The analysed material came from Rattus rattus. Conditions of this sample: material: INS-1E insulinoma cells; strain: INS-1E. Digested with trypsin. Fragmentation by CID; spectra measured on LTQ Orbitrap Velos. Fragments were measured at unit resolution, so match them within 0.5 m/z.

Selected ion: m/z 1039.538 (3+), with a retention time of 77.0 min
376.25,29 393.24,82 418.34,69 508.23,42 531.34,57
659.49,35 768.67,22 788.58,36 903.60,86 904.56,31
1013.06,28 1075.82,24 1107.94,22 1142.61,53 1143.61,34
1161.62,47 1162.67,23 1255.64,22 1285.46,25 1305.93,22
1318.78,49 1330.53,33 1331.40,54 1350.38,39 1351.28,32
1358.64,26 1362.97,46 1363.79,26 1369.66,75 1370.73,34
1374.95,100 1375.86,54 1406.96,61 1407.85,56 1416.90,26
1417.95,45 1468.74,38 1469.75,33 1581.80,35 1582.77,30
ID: [iTRAQ8plex]-LLQEDEEM[Oxidation]NILVNLSK[iTRAQ8plex]DDW[Dioxidation]R (prob. 0.90)
Modified residues: an iTRAQ 8-plex tag on the N-terminus, oxidation on M8, an iTRAQ 8-plex tag on K16 and dioxidation on W19; Elemental formula: C120[13C]14H218N34[15N]2O46S; Intensity explained: 61%; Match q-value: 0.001; Measured neutral mass: 3115.592 Da
Ions assigned:
376.25	y2-NH3
393.24	y2
418.34	b1
508.23	y3
531.34	b2
659.49	b3
768.67	b10²⁺
788.58	b4
903.60	b5
904.56	b5 13C
1107.94	y15²⁺
1142.61	y6
1143.61	y6 13C
1161.62	b7
1162.67	b7 13C
1255.64	y7
1350.38	y19²⁺
1362.97	b18²⁺
1369.66	y8
1370.73	y8 13C
1468.74	y9
1469.75	y9 13C
1581.80	y10
1582.77	y10 13C